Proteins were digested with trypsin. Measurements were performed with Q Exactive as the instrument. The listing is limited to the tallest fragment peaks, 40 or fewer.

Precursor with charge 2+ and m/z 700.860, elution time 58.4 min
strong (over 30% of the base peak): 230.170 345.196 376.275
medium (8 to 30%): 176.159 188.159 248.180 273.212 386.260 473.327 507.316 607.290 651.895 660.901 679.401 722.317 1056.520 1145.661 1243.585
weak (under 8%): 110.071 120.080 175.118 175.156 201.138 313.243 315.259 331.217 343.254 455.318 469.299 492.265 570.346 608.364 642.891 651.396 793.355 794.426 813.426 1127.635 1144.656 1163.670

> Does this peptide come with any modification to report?
Yes, list a TMT 6/10/11-plex tag on the N-terminus, deamidation on N1 and a TMT 6/10/11-plex tag on K8.

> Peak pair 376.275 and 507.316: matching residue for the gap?
Taking the difference yields 131.041, in agreement with methionine (M), residue mass 131.040.

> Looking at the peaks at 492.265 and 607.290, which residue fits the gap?
The residue matching the gap of 115.025 is aspartate (D), residue mass 115.027.

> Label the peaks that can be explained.
ion	m/z
Imm-F	120.08
cleaved tag	230.17
b1	345.20
y1	376.28
b2	492.27
y2	507.32
b3	607.29
y3	608.36
y4	679.40
b4	722.32
b5	793.36
y5	794.43
y7	1056.52

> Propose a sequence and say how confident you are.
[+229.1629]-N[+0.9840]FDDATMK[+229.1629]
How sure: 0.99